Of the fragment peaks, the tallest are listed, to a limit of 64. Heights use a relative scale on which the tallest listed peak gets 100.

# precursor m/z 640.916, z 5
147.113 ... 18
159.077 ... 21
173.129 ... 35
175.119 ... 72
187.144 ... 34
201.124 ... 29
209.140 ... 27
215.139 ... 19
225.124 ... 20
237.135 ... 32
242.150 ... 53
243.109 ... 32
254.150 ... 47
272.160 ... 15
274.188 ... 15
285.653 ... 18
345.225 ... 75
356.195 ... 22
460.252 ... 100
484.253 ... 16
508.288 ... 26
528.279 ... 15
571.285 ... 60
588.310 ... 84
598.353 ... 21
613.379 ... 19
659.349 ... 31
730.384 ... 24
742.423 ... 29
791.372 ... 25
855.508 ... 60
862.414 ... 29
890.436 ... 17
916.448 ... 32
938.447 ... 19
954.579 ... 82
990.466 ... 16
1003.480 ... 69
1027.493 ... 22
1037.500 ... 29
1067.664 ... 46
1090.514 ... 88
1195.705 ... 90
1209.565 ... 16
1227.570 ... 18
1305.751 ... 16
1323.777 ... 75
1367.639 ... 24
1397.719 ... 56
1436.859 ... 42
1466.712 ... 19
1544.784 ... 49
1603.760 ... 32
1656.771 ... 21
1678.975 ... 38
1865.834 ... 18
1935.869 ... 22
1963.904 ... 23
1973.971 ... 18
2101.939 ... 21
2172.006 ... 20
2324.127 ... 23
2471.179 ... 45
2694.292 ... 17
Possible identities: {"ASLVHVGSRPYTEFPFGQHSSGEAAQDAVR": "firm, 99%"}
Modified residues: none
Elemental formula: C140H210N42O45
Calculated mass: 3199.5435 Da
Matched intensity: 51%
Bond coverage: 16 of 29
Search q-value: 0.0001
Species: Homo sapiens
Measured neutral mass: 3199.544 Da
Residues the ladder does not order: A1-S2, V4-H5, V6-E13, P15-Q18, G22-E23
Fragment assignments: b2 = 159.077, int. SL-CO = 173.129, y1 = 175.119, int. SL = 201.124, int. VH-CO = 209.140, int. VH = 237.135, b3-H2O = 254.150, b3 = 272.160, y2 = 274.188, y5-H2O++ = 285.653, y3 = 345.225, y4 = 460.252, b5 = 508.288, y5-NH3 = 571.285, y5 = 588.310, y6 = 659.349, y7 = 730.384, y9 = 916.448, y10 = 1003.480, y11 = 1090.514, y12-H2O = 1209.565, y12 = 1227.570, b13 = 1397.719, b14 = 1544.784, y16 = 1656.771, b18 = 1973.971, b22-H2O = 2324.127, b23 = 2471.179

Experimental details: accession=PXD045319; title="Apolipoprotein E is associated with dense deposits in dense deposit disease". Sample: Homo sapiens. The proteins underwent trypsin digestion.